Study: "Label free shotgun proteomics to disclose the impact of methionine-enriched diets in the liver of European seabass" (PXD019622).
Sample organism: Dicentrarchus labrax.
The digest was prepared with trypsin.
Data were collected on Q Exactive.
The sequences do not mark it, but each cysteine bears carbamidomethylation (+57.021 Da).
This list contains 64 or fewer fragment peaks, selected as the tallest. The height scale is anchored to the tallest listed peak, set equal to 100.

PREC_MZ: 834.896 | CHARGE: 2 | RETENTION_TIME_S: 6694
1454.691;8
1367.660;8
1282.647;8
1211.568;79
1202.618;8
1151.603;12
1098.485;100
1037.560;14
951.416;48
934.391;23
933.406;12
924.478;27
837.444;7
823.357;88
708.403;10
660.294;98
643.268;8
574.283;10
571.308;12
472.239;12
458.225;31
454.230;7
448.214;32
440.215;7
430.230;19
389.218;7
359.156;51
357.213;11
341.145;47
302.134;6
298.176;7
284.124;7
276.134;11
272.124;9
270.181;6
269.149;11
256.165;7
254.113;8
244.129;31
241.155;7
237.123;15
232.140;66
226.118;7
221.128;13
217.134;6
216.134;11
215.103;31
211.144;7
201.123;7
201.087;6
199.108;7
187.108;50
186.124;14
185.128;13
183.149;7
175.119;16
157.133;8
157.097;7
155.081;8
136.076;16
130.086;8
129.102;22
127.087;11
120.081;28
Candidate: DVSGVLFQYPDTDGR - 0.99
PTMs: none
Molecular formula: C73H109N19O26
Calculated mass: 1667.7791 Da
Explained intensity: 76%
Backbone bonds with an ion: 11 of 14
Taxon: Dicentrarchus labrax
Matched peaks: 120.081 F immonium, 129.102 int GV-CO, 136.076 Y immonium, 157.097 int GV, 175.119 y(1), 187.108 a(2), 215.103 b(2), 226.118 int VSG-H2O, 232.140 y(2), 244.129 int VSG, 270.181 int GVL, 276.134 int FQ, 284.124 b(3)-H2O, 302.134 b(3), 341.145 b(4)-H2O, 357.213 int SGVL, 359.156 b(4), 389.218 int LFQ, 430.230 a(5), 440.215 b(5)-H2O, 448.214 y(4), 458.225 b(5), 571.308 b(6), 643.268 y(6)-NH3, 660.294 y(6), 823.357 y(7), 933.406 y(8)-H2O, 934.391 y(8)-NH3, 951.416 y(8), 1098.485 y(9), 1211.568 y(10), 1367.660 y(12), 1454.691 y(13)